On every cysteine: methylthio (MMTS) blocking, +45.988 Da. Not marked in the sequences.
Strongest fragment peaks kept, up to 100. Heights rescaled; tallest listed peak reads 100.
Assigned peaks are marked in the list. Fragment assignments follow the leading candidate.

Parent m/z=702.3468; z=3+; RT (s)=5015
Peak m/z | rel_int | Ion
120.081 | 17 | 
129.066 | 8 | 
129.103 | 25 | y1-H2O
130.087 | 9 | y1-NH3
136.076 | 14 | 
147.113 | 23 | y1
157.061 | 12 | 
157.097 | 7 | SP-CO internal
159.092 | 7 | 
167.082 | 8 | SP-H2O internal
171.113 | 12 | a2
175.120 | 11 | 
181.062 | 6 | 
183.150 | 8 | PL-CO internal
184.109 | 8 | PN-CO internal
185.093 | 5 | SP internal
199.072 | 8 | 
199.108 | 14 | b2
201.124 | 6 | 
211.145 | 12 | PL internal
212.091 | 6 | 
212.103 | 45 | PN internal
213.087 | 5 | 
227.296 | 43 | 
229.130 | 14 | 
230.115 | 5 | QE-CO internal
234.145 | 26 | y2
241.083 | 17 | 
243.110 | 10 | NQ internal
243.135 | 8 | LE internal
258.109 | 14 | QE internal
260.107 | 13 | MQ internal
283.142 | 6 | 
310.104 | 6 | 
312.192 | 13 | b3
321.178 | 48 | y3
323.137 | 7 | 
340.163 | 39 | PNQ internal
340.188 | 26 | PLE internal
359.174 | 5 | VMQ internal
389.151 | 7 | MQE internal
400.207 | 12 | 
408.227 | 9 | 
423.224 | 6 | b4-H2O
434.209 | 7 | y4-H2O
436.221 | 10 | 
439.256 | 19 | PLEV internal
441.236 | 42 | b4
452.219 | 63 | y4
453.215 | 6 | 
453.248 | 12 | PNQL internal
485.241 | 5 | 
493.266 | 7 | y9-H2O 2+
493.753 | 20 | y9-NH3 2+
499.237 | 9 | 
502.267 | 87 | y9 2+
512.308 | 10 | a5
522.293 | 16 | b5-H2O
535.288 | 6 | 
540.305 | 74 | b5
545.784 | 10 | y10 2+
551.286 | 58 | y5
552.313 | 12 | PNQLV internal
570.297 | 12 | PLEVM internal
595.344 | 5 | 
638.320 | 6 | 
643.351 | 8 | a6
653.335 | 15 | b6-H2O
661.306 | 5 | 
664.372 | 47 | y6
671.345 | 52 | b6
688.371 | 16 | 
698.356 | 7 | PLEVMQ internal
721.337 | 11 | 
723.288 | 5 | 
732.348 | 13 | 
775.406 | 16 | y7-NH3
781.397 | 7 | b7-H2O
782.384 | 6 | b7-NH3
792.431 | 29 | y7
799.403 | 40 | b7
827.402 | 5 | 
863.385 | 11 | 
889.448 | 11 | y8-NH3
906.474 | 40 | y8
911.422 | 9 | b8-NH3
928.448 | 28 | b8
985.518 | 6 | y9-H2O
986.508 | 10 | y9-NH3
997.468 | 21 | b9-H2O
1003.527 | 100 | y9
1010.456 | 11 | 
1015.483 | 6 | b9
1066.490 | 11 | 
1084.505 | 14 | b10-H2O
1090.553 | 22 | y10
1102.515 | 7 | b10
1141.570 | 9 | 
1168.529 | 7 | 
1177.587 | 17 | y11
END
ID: TPLEVMQESSPNQLVMSSK
Chance of being right: 0.98
Competing matches: nothing close
Mods: none; Calculated mass: 2104.0180 Da; Mass error: +0.3 ppm; Bonds covered: 17 of 18; Measured neutral mass: 2104.019 Da

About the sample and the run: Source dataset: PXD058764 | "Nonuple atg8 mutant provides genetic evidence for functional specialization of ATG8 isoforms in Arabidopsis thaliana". The sample material stems from Arabidopsis thaliana. Seedlings in ½ MS or nitrogen-free ½ MS overnight, 50 µM biotin 1 h; streptavidin pull-down, on-bead trypsin digestion; nanoLC C18 120 min gradient, Orbitrap Exploris 480 DDA with FAIMS (CV −45/−60/−75 V). Sample conditions: strain: Col-0; material: seedlings, 7-day-old; extract: streptavidin pull-down of biotinylated proteins, on-bead trypsin digest. Protein cleavage by trypsin. Instrument used: Orbitrap Exploris 480. Fragmentation used: HCD.